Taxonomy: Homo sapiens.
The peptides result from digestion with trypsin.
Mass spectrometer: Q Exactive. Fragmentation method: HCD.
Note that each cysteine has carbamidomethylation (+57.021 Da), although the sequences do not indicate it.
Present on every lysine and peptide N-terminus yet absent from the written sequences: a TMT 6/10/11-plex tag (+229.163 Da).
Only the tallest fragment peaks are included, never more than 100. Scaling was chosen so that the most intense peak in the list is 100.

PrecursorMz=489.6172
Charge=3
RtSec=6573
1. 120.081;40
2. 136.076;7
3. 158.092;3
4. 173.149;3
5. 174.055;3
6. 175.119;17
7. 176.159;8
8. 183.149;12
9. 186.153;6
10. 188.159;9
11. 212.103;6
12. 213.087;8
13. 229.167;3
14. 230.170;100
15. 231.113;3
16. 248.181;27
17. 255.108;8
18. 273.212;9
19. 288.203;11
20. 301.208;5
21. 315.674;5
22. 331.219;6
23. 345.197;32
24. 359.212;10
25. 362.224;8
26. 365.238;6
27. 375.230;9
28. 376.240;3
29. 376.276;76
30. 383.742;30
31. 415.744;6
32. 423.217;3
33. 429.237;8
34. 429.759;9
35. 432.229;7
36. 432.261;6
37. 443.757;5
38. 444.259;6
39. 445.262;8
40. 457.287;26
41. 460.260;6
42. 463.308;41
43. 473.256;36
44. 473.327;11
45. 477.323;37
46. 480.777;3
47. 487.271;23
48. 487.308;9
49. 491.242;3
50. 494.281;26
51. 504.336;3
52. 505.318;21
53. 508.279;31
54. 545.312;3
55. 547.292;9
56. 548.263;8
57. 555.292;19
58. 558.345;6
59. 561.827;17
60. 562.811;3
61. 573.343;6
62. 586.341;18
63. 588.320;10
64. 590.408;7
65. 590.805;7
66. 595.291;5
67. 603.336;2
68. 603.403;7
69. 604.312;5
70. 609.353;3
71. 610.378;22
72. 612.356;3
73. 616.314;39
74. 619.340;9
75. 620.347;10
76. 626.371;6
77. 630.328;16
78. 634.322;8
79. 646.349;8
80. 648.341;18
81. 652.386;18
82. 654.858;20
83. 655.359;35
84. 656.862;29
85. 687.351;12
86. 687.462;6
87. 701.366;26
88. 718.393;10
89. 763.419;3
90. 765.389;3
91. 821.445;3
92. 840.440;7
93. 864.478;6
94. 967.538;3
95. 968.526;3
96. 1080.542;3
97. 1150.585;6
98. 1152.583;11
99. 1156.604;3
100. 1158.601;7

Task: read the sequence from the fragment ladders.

The precursor ion (m/z 489.6172, charge 3+) has a neutral mass of 1465.830 Da.

y series, C-terminal end first, starting from the mass of water plus a proton (19.018):
y1 376.276: +357.258 = K(+229.16)
y2 463.308: +87.032 = S
y3 610.378: +147.070 = F
How far from the last y ion to MH+? 856.46 = a stretch that the mass alone does not identify

Starting from a proton (1.007), the b series reads from the N-terminus:
b1 345.197: +344.190 = D with the terminal +229.16
b2 473.256: +128.059 = Q
b3 586.341: +113.085 = L/I
b4 701.366: +115.025 = D

Between the cleavages of b 701.366 and y 610.378, by the precursor mass: 156.10 = R

Calculated mass 1465.829 Da; matched peptide DQIDRFSK. The steps do not tell L from I, so the letters chosen there are not shown by the ladders.

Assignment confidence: 99%
What each peak is: 120.08 imm F, 230.17 cleaved tag, 345.20 b1, 375.23 y4-NH3++, 376.28 y1, 383.74 y4++, 429.24 b5++, 445.26 a2, 463.31 y2, 473.26 b2, 558.35 a3, 561.83 y7++, 586.34 b3, 610.38 y3, 701.37 b4, 840.44 b5-NH3, 864.48 y5-NH3